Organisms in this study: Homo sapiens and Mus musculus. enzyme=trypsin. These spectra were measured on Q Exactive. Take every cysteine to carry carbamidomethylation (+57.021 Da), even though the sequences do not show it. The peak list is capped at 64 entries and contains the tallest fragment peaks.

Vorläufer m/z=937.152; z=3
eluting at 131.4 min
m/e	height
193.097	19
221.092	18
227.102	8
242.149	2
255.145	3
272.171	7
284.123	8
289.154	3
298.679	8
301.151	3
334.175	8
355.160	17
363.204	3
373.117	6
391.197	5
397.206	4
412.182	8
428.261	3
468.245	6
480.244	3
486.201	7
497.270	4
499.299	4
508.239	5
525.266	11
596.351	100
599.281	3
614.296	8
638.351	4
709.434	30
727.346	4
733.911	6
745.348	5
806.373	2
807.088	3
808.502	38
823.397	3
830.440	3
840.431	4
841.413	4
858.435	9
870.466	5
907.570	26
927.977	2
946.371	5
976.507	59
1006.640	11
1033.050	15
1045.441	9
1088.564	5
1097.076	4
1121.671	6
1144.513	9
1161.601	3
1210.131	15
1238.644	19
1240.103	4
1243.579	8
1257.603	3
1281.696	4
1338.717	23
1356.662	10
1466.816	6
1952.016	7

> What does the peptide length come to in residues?
Residue count: 26.

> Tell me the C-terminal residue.
That is arginine (R).

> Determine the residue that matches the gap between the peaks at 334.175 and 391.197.
A difference of 57.022 is observed; it matches glycine (G), residue mass 57.021.

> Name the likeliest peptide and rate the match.
GYLGPEQLPDCLKGCDVVVIPAGVPR [confident, 99%]

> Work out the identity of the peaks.
596.35 y6; 976.51 y18++; 808.50 y8; 709.43 y7; 907.57 y9; 1338.72 y13; 1238.64 y23++; 193.10 a2; 221.09 b2; 355.16 int PEQ; 1210.13 y22++; 1033.05 y19++; 1006.64 y10; 858.44 b8; 284.12 int GPE; 298.68 y6++; 412.18 int GPEQ; 614.30 int PDCLK; 334.18 b3; 227.10 int PE; 486.20 int LPDC; 272.17 y2; 1952.02 y18; 733.91 y14++; 468.25 int PEQL; 1121.67 y11; 1466.82 y14; 373.12 int PDC; 1088.56 y20-NH3++; 870.47 y16++; 391.20 b4; 745.35 b7; 841.41 b8-NH3; 1097.08 y20++; 1281.70 y12; 840.43 b8-H2O; 397.21 int LGPE; 727.35 b7-H2O; 499.30 y5; 428.26 y4; 363.20 a4; 255.15 y2-NH3; 599.28 b6-H2O; 1161.60 y21++; 830.44 a8; 927.98 y17++; 242.15 int QL

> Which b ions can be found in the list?
b2, b3, b4, b7 and b8.

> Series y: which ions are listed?
y2, y4, y5, y6, y7, y8, y9, y10, y11, y12, y13, y14, y16, y17, y18, y19, y20, y21, y22 and y23.

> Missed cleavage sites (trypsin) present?
1; cleavage was missed after K13.

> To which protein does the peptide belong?
Malate dehydrogenase, mitochondrial (MDH2, P40926, Homo sapiens), residues 79 to 104 (other genes whose proteins hold it: 1).